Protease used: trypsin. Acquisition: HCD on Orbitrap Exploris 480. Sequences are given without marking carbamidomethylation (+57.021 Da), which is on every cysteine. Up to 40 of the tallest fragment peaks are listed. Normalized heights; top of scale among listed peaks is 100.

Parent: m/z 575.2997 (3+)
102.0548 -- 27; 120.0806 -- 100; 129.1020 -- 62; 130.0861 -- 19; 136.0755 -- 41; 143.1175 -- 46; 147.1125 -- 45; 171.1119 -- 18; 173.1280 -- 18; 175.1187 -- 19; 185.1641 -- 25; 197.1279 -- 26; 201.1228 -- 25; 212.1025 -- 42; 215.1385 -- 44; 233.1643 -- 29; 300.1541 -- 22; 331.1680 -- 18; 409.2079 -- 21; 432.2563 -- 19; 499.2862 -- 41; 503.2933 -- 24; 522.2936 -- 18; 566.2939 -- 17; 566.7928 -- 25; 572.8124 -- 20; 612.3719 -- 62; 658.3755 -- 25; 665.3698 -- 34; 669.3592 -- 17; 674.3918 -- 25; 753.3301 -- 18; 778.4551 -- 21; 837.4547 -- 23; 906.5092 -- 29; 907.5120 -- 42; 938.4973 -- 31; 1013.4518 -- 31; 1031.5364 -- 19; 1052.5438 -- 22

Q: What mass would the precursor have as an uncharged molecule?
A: That works out to 1722.877 Da: (m/z − 1.00728) × 3.

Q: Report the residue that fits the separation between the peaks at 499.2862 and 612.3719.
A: With a residue mass of 113.0841, leucine or isoleucine (L/I) matches the gap of 113.0857.

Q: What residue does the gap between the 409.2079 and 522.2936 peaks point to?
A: For a gap of 113.0857, the match is leucine or isoleucine (L/I), with residue mass 113.0841.

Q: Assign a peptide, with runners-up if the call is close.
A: KAGELLVDNDFLFDK
Estimated probability: 99%
Competing matches: nothing close

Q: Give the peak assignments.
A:
147.1125: y1+
409.2079: y3+
522.2936: y4+
669.3592: y5+
1013.4518: y8+
499.2862: b5+
612.3719: b6+
129.1020: y1-H2O+
130.0861: y1-NH3+
120.0806: b3-H2O++
300.1541: GEL internal
102.0548: E immonium

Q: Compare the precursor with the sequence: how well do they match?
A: Expected m/z 575.3016; deviation -3.2 ppm.